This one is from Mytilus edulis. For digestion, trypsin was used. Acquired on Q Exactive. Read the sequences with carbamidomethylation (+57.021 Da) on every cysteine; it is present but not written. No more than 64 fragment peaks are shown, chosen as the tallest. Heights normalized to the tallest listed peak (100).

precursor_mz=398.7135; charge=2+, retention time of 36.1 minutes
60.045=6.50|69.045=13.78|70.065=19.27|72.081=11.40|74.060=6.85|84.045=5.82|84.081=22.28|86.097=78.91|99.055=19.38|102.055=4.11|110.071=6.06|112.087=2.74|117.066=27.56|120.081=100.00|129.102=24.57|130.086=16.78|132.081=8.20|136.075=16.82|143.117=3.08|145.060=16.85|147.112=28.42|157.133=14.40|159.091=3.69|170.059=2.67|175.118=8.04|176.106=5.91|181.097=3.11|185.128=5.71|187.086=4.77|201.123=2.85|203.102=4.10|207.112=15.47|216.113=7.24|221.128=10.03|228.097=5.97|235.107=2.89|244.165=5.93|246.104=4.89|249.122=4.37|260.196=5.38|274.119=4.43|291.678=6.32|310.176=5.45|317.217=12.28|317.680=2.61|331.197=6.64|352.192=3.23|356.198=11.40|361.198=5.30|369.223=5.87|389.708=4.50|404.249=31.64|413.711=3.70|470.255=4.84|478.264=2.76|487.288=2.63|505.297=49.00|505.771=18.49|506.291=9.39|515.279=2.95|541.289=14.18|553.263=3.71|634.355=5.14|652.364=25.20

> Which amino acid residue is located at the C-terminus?
That is lysine (K).

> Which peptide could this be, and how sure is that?
GSFTSGLK (confidence 0.99)

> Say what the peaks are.
147.112 is y1 | 260.196 is y2 | 317.217 is y3 | 404.249 is y4 | 505.297 is y5 | 652.364 is y6 | 145.060 is b2 | 129.102 is y1-H2O | 130.086 is y1-NH3 | 487.288 is y5-H2O | 634.355 is y6-H2O | 317.680 is y6-H2O 2+ | 361.198 is y7-H2O 2+ | 274.119 is b3-H2O | 117.066 is a2 | 389.708 is p-H2O 2+ | 207.112 is SF-CO internal | 221.128 is FT-CO internal | 235.107 is SF internal | 249.122 is FT internal | 60.045 is imm S | 74.060 is imm T | 84.081 is imm K-NH3 | 86.097 is imm L/I | 120.081 is imm F

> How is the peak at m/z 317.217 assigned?
The annotation at m/z 317.217 is y3, which stands for the last 3 residues (GLK), charge 1+.

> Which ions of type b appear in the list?
b2.

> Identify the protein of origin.
LSC2 (MEDL_37674, A0A8S3T1M2), residues 99 to 106; it is shared, with other genes numbering 1.